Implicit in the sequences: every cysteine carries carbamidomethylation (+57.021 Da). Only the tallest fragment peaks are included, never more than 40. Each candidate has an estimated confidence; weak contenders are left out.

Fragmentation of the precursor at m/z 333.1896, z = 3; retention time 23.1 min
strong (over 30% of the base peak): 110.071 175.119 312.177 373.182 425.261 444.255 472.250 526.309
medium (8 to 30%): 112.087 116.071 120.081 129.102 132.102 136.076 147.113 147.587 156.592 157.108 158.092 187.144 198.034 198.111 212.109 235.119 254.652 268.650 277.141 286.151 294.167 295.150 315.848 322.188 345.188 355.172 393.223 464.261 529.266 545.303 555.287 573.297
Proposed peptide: RESVTIHR
Confidence: 99%
Mods: none | Elemental formula: C41H72N16O13 | Monoisotopic mass: 996.5465 Da | Error: +0.5 ppm | Explained intensity: 75% | Bond coverage: 6 of 7 | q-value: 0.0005 | Neutral mass: 996.547 Da | Specificity: one end was not made by the enzyme | Residues whose order the peaks leave open: R1-E2
Peak assignments:
175.119  y1
312.177  y2
156.592  y2++
425.261  y3
526.309  y4
286.151  b2
373.182  b3
472.250  b4
573.297  b5
157.108  y1-H2O
158.092  y1-NH3
294.167  y2-H2O
295.150  y2-NH3
254.652  y4-H2O++
355.172  b3-H2O
555.287  b5-H2O
345.188  a3
444.255  a4
545.303  a5
110.071  imm H
112.087  imm R-NH3

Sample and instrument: The digestion used trypsin. For these measurements the instrument was Q Exactive HF and fragmentation was done by HCD.